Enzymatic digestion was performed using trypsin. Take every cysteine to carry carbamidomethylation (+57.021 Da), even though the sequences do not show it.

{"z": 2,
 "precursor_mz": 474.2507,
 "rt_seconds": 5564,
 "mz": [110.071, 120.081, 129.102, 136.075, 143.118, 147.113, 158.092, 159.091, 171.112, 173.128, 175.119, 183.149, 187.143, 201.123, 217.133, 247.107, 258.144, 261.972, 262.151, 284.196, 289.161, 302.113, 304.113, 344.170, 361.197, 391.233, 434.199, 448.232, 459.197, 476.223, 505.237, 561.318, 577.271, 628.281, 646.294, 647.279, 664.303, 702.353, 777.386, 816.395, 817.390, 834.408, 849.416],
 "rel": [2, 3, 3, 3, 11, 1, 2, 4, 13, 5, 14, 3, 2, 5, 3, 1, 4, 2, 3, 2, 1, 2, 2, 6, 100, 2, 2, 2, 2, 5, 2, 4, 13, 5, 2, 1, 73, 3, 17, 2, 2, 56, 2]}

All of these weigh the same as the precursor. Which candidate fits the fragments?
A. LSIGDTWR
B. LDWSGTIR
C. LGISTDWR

The peptide is LGISTDWR (C).

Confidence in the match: 99%
Peak assignments: 175.12 = y1, 361.20 = y2, 476.22 = y3, 577.27 = y4, 664.30 = y5, 777.39 = y6, 834.41 = y7, 171.11 = b2, 284.20 = b3, 158.09 = y1-NH3, 344.17 = y2-NH3, 459.20 = y3-NH3, 646.29 = y5-H2O, 647.28 = y5-NH3, 816.40 = y7-H2O, 143.12 = a2, 173.13 = int(IS-CO), 201.12 = int(IS), 258.14 = int(GIS), 302.11 = int(DW), 304.11 = int(STD), 159.09 = W immonium